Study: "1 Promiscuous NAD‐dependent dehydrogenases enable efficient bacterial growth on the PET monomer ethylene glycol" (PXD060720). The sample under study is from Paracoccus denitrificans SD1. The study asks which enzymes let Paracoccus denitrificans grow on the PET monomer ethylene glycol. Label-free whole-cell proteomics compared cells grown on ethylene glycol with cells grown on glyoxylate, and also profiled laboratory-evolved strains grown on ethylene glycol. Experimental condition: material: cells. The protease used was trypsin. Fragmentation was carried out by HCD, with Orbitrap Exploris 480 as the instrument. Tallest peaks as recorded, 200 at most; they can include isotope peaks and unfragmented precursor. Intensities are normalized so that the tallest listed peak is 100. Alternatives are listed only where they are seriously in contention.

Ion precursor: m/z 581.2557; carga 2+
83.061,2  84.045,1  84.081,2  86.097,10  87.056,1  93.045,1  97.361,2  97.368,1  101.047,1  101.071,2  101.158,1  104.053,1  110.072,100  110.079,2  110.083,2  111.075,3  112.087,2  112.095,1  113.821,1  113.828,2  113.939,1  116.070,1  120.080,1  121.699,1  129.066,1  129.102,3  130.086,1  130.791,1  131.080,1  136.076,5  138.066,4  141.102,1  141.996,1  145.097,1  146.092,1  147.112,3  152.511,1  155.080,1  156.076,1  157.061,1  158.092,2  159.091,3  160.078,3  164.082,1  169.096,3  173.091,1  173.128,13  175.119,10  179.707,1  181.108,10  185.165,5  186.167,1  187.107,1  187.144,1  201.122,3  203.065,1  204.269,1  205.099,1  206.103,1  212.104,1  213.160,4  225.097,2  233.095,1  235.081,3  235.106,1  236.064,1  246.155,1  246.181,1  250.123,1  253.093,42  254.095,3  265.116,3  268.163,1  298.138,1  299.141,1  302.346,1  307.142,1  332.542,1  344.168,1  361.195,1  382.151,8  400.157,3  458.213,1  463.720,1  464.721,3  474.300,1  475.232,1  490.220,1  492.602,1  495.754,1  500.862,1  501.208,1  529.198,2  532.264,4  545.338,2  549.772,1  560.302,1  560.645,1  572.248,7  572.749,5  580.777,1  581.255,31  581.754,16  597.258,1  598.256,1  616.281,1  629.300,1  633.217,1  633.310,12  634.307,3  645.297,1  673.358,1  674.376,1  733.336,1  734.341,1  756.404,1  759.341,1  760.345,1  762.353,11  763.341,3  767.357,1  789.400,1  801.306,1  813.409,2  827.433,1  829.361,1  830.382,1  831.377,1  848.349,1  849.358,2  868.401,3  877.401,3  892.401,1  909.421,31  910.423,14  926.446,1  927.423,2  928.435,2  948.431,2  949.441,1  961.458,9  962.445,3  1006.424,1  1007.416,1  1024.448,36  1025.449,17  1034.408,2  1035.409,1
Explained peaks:
84.045 → imm E-H2O
87.056 → imm N
110.072 → imm H
111.075 → imm H isotope
112.087 → imm R-NH3
120.080 → imm F
158.092 → y1-NH3
159.091 → imm W
175.119 → y1
225.097 → a2
235.081 → b2-H2O
253.093 → b2
254.095 → b2 isotope
344.168 → y2-NH3
361.195 → y2
382.151 → b3-H2O
400.157 → b3
458.213 → y3-NH3
501.208 → a4
529.198 → b4
532.264 → y4
572.248 → prec-H2O++
572.749 → prec-H2O++ isotope
581.255 → prec++
581.754 → prec++ isotope
616.281 → y5-NH3
633.310 → y5
634.307 → y5 isotope
762.353 → y6
801.306 → b7
892.401 → y7-NH3
909.421 → y7
910.423 → y7 isotope
1006.424 → y8-H2O
1024.448 → y8
1025.449 → y8 isotope
Likeliest peptide: HDFETGNWR (prob. 0.99)
Mods: none; Intensity explained: 67%; Backbone bonds with an ion: 7 of 8; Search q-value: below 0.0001; From protein: Reverse transcriptase domain-containing protein (Pden_0447, A1AZ67); Taxon: Paracoccus denitrificans; Residues whose order the peaks leave open: G6-N7